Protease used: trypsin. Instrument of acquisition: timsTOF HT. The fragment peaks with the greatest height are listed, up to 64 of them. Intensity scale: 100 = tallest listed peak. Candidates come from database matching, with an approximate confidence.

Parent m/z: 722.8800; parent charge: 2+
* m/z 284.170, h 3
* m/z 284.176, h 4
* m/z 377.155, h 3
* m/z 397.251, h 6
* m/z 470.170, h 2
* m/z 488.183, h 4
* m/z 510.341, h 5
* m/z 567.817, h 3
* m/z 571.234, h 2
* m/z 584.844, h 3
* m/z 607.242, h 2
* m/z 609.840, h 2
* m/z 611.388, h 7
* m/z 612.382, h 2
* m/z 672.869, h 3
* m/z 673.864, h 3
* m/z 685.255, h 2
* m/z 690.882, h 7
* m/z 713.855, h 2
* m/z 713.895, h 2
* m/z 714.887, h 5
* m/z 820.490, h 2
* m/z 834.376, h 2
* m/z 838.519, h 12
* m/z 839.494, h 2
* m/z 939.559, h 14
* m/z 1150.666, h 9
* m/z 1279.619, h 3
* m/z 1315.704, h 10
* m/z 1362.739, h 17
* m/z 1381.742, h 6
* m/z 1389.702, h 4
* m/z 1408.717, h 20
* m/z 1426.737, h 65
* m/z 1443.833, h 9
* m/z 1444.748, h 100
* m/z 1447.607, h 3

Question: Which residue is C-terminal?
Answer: Lysine (K).

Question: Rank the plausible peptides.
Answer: EM(+15.99)TQTNLTLLHK (confidence 0.99)

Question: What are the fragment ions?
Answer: 284.17 = y2 | 397.25 = y3 | 488.18 = b4-H2O | 510.34 = y4 | 584.84 = y10 2+ | 607.24 = b5 | 611.39 = y5 | 690.88 = p-CH4SO 2+ | 820.49 = y7-H2O | 834.38 = b7 | 838.52 = y7 | 939.56 = y8 | 1150.67 = y10-H2O | 1315.70 = y11 | 1444.75 = p

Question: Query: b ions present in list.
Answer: b5 and b7.

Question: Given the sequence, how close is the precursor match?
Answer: Error in ppm: +4.3 (calculated m/z 722.8769).